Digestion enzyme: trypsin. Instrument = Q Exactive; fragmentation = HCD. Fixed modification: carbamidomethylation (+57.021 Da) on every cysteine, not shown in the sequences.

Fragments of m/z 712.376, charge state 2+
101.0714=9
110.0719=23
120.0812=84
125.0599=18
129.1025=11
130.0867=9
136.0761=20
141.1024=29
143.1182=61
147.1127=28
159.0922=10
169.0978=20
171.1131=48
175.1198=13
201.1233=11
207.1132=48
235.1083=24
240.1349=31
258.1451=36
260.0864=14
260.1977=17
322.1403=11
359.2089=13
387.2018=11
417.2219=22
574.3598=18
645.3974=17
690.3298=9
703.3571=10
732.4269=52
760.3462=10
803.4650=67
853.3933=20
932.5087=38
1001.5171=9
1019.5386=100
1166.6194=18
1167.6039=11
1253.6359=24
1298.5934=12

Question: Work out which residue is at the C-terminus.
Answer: It is lysine (K).

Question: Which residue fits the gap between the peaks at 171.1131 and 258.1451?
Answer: The distance between the peaks is 87.0320, which fits the residue mass of serine (S), 87.0320.

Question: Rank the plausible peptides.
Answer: GLSFSEASASNLIK (secure)

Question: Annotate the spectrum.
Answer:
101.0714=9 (unassigned)
110.0719=23 (unassigned)
120.0812=84 (Imm-F)
125.0599=18 (unassigned)
129.1025=11 (y1-H2O)
130.0867=9 (y1-NH3)
136.0761=20 (unassigned)
141.1024=29 (unassigned)
143.1182=61 (a2)
147.1127=28 (y1)
159.0922=10 (unassigned)
169.0978=20 (unassigned)
171.1131=48 (b2)
175.1198=13 (unassigned)
201.1233=11 (LS internal)
207.1132=48 (SF-CO internal)
235.1083=24 (SF internal)
240.1349=31 (b3-H2O)
258.1451=36 (b3)
260.0864=14 (unassigned)
260.1977=17 (y2)
322.1403=11 (SFS internal)
359.2089=13 (unassigned)
387.2018=11 (b4-H2O)
417.2219=22 (unassigned)
574.3598=18 (y5)
645.3974=17 (y6)
690.3298=9 (unassigned)
703.3571=10 (unassigned)
732.4269=52 (y7)
760.3462=10 (unassigned)
803.4650=67 (y8)
853.3933=20 (unassigned)
932.5087=38 (y9)
1001.5171=9 (unassigned)
1019.5386=100 (y10)
1166.6194=18 (y11)
1167.6039=11 (unassigned)
1253.6359=24 (y12)
1298.5934=12 (unassigned)

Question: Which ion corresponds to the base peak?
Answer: It is y10 at m/z 1019.5386: the last 10 residues (SEASASNLIK), charge 1+.

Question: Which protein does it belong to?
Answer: Adducin 3 (gamma) (ADD3, A0A8V0ZCD1, Gallus gallus), residues 178 to 191; it is shared, with other genes numbering 1.

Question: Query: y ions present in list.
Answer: y1, y2, y5, y6, y7, y8, y9, y10, y11 and y12.